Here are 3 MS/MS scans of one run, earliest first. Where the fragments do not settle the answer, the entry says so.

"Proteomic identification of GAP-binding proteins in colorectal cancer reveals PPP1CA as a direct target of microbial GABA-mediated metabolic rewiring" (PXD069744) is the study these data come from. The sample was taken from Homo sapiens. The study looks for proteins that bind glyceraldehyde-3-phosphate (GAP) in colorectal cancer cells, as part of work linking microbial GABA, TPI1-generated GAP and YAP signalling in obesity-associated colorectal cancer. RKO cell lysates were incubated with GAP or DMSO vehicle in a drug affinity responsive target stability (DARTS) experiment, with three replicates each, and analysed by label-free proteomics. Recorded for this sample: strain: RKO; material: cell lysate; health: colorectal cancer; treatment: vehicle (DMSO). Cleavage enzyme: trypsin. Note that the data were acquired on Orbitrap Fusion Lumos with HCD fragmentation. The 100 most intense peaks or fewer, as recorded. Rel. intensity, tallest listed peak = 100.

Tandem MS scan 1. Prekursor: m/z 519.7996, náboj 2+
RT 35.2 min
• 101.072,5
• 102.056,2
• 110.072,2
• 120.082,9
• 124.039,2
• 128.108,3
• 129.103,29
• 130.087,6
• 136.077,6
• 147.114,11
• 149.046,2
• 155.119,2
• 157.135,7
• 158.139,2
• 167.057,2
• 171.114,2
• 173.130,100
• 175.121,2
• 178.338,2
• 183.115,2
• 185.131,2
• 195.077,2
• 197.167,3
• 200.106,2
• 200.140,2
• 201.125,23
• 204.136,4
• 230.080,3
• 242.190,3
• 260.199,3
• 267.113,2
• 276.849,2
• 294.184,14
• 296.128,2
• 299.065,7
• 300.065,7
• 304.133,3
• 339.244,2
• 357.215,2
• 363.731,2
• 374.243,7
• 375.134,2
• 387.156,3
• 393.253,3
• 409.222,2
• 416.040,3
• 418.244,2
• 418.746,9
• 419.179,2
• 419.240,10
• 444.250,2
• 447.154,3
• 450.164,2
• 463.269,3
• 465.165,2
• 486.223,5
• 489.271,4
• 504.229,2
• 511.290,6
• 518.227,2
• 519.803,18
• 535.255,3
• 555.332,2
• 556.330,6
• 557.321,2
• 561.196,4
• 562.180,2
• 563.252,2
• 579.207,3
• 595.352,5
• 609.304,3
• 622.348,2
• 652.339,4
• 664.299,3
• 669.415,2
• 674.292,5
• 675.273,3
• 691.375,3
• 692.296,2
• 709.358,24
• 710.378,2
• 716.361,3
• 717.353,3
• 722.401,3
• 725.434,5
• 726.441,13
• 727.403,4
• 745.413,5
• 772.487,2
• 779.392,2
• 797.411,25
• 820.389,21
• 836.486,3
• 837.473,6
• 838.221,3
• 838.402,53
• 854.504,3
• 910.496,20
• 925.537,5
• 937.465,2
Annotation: none
ID: unassigned
Precursor neutral mass: 1037.585 Da

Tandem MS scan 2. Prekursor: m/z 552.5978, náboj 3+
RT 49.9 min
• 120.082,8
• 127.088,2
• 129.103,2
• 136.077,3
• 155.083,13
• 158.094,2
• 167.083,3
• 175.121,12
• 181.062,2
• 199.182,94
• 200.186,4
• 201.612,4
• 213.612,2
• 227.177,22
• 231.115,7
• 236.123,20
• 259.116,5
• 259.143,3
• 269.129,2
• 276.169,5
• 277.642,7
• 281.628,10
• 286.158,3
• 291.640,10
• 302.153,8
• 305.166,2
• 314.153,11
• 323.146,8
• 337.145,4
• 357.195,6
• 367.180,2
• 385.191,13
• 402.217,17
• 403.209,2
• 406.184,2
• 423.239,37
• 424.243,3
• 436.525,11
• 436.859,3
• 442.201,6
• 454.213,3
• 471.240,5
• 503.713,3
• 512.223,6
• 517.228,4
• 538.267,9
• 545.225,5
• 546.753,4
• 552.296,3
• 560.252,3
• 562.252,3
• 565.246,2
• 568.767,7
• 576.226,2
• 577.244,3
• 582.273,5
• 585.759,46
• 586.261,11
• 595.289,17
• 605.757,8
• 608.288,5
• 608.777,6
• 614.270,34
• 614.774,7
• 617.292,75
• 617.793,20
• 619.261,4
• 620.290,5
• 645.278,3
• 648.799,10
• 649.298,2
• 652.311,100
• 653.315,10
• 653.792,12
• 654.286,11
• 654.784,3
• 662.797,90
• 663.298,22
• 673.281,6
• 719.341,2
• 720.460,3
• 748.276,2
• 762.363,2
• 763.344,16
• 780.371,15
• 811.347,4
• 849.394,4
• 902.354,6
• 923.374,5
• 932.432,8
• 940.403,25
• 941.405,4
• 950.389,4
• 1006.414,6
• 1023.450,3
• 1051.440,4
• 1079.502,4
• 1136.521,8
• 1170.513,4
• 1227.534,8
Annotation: none
ID: no confident match
Precursor neutral mass: 1654.772 Da

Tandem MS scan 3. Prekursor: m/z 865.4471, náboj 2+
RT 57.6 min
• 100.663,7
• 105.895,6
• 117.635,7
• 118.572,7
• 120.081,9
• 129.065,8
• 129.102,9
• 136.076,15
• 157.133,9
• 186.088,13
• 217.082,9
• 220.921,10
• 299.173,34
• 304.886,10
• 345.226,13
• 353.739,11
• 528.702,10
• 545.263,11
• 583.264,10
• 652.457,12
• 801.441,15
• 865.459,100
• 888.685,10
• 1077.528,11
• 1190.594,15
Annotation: none
ID: unassigned
Precursor neutral mass: 1728.880 Da